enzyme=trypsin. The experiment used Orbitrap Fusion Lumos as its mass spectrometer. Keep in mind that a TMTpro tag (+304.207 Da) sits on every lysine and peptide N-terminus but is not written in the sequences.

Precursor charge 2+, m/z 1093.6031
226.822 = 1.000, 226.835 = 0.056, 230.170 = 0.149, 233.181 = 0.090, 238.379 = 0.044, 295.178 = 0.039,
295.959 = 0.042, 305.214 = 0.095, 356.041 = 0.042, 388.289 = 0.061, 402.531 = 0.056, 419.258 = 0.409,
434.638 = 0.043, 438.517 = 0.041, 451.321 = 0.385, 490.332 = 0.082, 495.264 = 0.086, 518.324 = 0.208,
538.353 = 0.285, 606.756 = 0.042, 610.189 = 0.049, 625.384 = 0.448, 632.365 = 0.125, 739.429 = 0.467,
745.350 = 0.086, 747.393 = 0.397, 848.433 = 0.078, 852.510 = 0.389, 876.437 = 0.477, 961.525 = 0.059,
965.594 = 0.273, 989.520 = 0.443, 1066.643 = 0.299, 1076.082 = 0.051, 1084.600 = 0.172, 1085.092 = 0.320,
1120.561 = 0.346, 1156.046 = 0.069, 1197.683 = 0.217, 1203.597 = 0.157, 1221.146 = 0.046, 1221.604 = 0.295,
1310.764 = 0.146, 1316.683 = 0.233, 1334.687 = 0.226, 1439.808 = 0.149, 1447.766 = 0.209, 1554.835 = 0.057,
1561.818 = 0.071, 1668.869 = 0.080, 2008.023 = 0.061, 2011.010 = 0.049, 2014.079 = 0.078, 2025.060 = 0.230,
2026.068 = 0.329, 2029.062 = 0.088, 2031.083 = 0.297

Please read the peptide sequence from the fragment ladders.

The precursor is at m/z 1093.6031, its charge is 2+, and its neutral mass is 2185.192 Da.

y ladder from the C-terminus, baseline water + proton = 19.018:
y1 451.321: +432.303 = K(+304.21)
y2 538.353: +87.032 = S
y3 625.384: +87.031 = S
y4 739.429: +114.045 = N
y5 852.510: +113.081 = L/I
y6 965.594: +113.084 = L/I
y7 1066.643: +101.049 = T
y8 1197.683: +131.040 = M
y9 1310.764: +113.081 = L/I
y10 1439.808: +129.044 = E
y11 1554.835: +115.027 = D
y12 1668.869: +114.034 = N
Step from the final y ion to the whole peptide (MH+): 517.33 = a gap consistent with G + R, or N + V, after taking off the terminal +304.21

Here is the b series, read from the N-terminus and starting from a proton (1.007):
b1 419.258: +418.251 = N with the terminal +304.21
b2 518.324: +99.066 = V
b3 632.365: +114.041 = N
b4 747.393: +115.028 = D
b5 876.437: +129.044 = E
b6 989.520: +113.083 = L/I
b7 1120.561: +131.041 = M
b8 1221.604: +101.043 = T
b9 1334.687: +113.083 = L/I
b10 1447.766: +113.079 = L/I
b11 1561.818: +114.052 = N
Step from the final b ion to the whole peptide (MH+ - H2O): 606.37 = an unassigned stretch

Result: NVNDELMTLLNSSK, 2185.191 Da (calculated). The mass differences alone cannot distinguish L from I.

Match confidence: 99%
Peak labels: 451.321: y1+, 538.353: y2+, 625.384: y3+, 739.429: y4+, 852.510: y5+, 965.594: y6+, 1066.643: y7+, 1197.683: y8+, 1310.764: y9+, 1439.808: y10+, 1554.835: y11+, 1668.869: y12+, 419.258: b1+, 518.324: b2+, 632.365: b3+, 747.393: b4+, 876.437: b5+, 989.520: b6+, 1120.561: b7+, 1221.604: b8+, 1334.687: b9+, 1447.766: b10+, 1561.818: b11+, 1203.597: b8-H2O+, 1316.683: b9-H2O+, 490.332: a2+, 961.525: a6+, 1084.600: prec-H2O++, 1085.092: prec-NH3++, 305.214: intact tag